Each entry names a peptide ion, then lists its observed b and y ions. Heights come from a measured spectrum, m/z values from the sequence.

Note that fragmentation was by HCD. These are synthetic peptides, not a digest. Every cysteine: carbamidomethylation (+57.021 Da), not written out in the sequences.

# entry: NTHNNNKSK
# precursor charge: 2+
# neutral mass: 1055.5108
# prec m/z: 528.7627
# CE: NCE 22
147.113 / 9 (y1)
216.098 / 9 (b2)
234.145 / 17 (y2)
353.157 / 10 (b3)
362.240 / 2 (y3)
421.217 / 100 (y7 2+)
455.710 / 8 (b8 2+)
467.200 / 4 (b4)
471.741 / 23 (y8 2+)
476.283 / 2 (y4)
581.243 / 2 (b5)
590.326 / 8 (y5)
695.286 / 5 (b6)
704.369 / 20 (y6)
823.381 / 15 (b7)
841.427 / 15 (y7)
910.413 / 6 (b8)
END

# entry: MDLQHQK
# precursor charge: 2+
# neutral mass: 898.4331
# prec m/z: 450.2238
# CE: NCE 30
147.113 / 15 (y1)
247.075 / 56 (b2)
275.171 / 17 (y2)
327.190 / 28 (y5 2+)
360.159 / 8 (b3)
384.704 / 30 (y6 2+)
412.230 / 48 (y3)
488.217 / 2 (b4)
540.289 / 23 (y4)
625.276 / 6 (b5)
653.373 / 56 (y5)
753.335 / 6 (b6)
768.400 / 100 (y6)
END

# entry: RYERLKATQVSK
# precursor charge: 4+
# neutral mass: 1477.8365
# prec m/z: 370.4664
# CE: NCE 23
147.113 / 36 (y1)
234.145 / 86 (y2)
281.663 / 7 (y5 2+)
303.161 / 14 (b4 2+)
306.515 / 21 (b7 3+)
333.213 / 100 (y3)
340.198 / 43 (b8 3+)
344.217 / 21 (y9 3+)
382.884 / 29 (b9 3+)
415.907 / 29 (b10 3+)
423.751 / 29 (b6 2+)
444.918 / 36 (b11 3+)
459.269 / 29 (b7 2+)
461.272 / 21 (y4)
509.793 / 21 (b8 2+)
573.823 / 64 (b9 2+)
623.357 / 14 (b10 2+)
END

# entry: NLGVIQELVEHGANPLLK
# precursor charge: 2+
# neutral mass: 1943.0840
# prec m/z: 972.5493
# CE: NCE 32
147.113 / 35 (y1)
228.134 / 74 (b2)
260.197 / 39 (y2)
285.156 / 100 (b3)
384.224 / 65 (b4)
470.334 / 48 (y4)
712.435 / 22 (y7)
724.399 / 26 (y13 2+)
780.941 / 26 (y14 2+)
849.494 / 35 (y8)
915.528 / 22 (y17 2+)
978.537 / 35 (y9)
1077.605 / 61 (y10)
1190.689 / 35 (y11)
1319.732 / 26 (y12)
1447.790 / 35 (y13)
1560.874 / 52 (y14)
END

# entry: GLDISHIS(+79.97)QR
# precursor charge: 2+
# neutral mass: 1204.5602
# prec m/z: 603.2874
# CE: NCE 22
171.113 / 12 (b2)
175.119 / 24 (y1)
286.140 / 68 (b3)
303.178 / 78 (y2)
360.663 / 4 (y5 2+)
399.224 / 26 (b4)
404.179 / 15 (y6 2+)
460.721 / 57 (y7 2+)
470.176 / 62 (y3)
486.256 / 26 (b5)
518.235 / 76 (y8 2+)
583.260 / 25 (y4)
623.315 / 44 (b6)
720.319 / 44 (y5)
736.399 / 51 (b7)
807.351 / 100 (y6)
903.397 / 13 (b8)
920.435 / 16 (y7)
1035.462 / 19 (y8)
END

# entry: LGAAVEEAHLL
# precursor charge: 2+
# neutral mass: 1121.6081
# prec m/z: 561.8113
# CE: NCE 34
132.102 / 2 (y1)
171.113 / 100 (b2)
242.150 / 84 (b3)
245.186 / 5 (y2)
313.187 / 27 (b4)
382.245 / 37 (y3)
405.721 / 4 (y7 2+)
412.255 / 3 (b5)
439.722 / 1 (b9 2+)
453.282 / 13 (y4)
582.325 / 10 (y5)
711.367 / 23 (y6)
810.436 / 17 (y7)
878.437 / 7 (b9)
881.473 / 11 (y8)
952.510 / 5 (y9)
1009.531 / 14 (y10)
END

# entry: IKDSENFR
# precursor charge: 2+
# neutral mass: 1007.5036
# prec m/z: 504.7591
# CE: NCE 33
175.119 / 6 (y1)
242.186 / 4 (b2)
357.213 / 3 (b3)
436.230 / 6 (y3)
448.217 / 36 (y7 2+)
565.273 / 3 (y4)
652.305 / 30 (y5)
767.332 / 100 (y6)
895.427 / 14 (y7)
END

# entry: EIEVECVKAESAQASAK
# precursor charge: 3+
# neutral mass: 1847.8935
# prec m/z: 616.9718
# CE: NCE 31
147.113 / 27 (y1)
218.150 / 13 (y2)
243.134 / 34 (b2)
305.182 / 17 (y3)
372.177 / 7 (b3)
376.219 / 21 (y4)
471.245 / 2 (b4)
495.764 / 26 (y10 2+)
504.278 / 10 (y5)
545.299 / 11 (y11 2+)
575.315 / 14 (y6)
625.314 / 63 (y12 2+)
662.347 / 29 (y7)
689.835 / 100 (y13 2+)
739.369 / 55 (y14 2+)
791.389 / 25 (y8)
803.891 / 93 (y15 2+)
816.383 / 8 (b15 2+)
860.433 / 8 (y16 2+)
862.427 / 53 (y9)
990.521 / 33 (y10)
1089.590 / 9 (y11)
END

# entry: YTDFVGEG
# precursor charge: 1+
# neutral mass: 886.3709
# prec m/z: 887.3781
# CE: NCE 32
205.082 / 3 (y2)
262.103 / 6 (y3)
265.118 / 29 (b2)
361.172 / 5 (y4)
380.145 / 100 (b3)
527.214 / 25 (b4)
626.282 / 3 (b5)
END

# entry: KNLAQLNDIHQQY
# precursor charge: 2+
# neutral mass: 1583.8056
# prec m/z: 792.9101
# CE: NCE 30
182.081 / 25 (y1)
243.145 / 27 (b2)
310.140 / 22 (y2)
356.229 / 33 (b3)
427.266 / 27 (b4)
438.198 / 22 (y3)
555.325 / 21 (b5)
574.315 / 52 (b10 2+)
575.257 / 98 (y4)
638.344 / 100 (b11 2+)
668.409 / 19 (b6)
688.341 / 54 (y5)
702.373 / 67 (b12 2+)
782.452 / 10 (b7)
803.368 / 13 (y6)
897.479 / 75 (b8)
917.411 / 30 (y7)
1010.563 / 52 (b9)
1030.495 / 35 (y8)
1147.622 / 73 (b10)
1158.554 / 19 (y9)
1229.591 / 25 (y10)
1275.680 / 19 (b11)
1342.675 / 14 (y11)
1456.718 / 13 (y12)
END

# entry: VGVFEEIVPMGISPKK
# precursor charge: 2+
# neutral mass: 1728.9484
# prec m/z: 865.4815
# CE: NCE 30
147.113 / 2 (y1)
157.097 / 3 (b2)
256.166 / 19 (b3)
275.208 / 2 (y2)
372.261 / 11 (y3)
403.234 / 5 (b4)
459.293 / 16 (y4)
532.277 / 5 (b5)
572.377 / 1 (y5)
629.398 / 5 (y6)
661.319 / 15 (b6)
664.368 / 1 (y12 2+)
737.902 / 9 (y13 2+)
760.439 / 4 (y7)
774.403 / 20 (b7)
787.437 / 3 (y14 2+)
815.947 / 3 (y15 2+)
857.491 / 100 (y8)
873.472 / 8 (b8)
956.560 / 41 (y9)
1069.644 / 23 (y10)
1198.686 / 22 (y11)
1327.729 / 17 (y12)
1474.797 / 7 (y13)
END

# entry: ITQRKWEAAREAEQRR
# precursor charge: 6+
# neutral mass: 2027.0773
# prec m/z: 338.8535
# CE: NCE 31
175.119 / 60 (y1)
230.143 / 100 (y3 2+)
294.664 / 2 (y4 2+)
330.183 / 21 (y5 2+)
331.220 / 2 (y2)
339.185 / 15 (y8 3+)
362.864 / 51 (y9 3+)
394.704 / 15 (y6 2+)
405.878 / 59 (y10 3+)
467.904 / 21 (y11 3+)
510.603 / 12 (y12 3+)
543.792 / 7 (y9 2+)
608.313 / 6 (y10 2+)
701.353 / 3 (y11 2+)
END

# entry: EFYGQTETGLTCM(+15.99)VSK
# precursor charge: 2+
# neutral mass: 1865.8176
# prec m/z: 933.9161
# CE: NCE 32
147.113 / 13 (y1)
234.145 / 44 (y2)
277.118 / 100 (b2)
333.213 / 13 (y3)
440.182 / 9 (b3)
480.249 / 14 (y4)
625.262 / 7 (b5)
640.279 / 42 (y5)
741.327 / 84 (y6)
854.411 / 15 (y7)
911.432 / 86 (y8)
1012.480 / 85 (y9)
1141.523 / 47 (y10)
1242.570 / 73 (y11)
1370.629 / 9 (y12)
1427.651 / 38 (y13)
1590.714 / 12 (y14)
END